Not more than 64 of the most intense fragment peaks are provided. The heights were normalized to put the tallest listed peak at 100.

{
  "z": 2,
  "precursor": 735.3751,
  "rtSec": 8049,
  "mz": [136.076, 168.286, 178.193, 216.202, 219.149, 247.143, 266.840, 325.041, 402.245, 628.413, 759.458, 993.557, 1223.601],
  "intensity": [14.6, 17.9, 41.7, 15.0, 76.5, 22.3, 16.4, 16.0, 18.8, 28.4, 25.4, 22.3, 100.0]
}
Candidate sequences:
1) FVDDSFMIILNR 0.90
Molecular formula: C67H104N16O19S; Order taken from the database: F1-V2, S5-F6, L10-R12
Explained peaks: 1223.601 [y_10], 219.149 [a_2], 628.413 [y_5], 759.458 [y_6], 247.143 [b_2], 993.557 [y_8], 402.245 [y_3]

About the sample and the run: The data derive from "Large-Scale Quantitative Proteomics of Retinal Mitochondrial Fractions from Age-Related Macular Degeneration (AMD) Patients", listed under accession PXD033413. In terms of species, the sample is from Homo sapiens. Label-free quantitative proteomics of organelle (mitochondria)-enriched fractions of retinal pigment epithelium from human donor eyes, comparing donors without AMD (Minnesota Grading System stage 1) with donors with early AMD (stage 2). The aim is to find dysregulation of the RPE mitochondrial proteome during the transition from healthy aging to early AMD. Digestion of the proteins employed trypsin. MS/MS acquired on Orbitrap Fusion Lumos.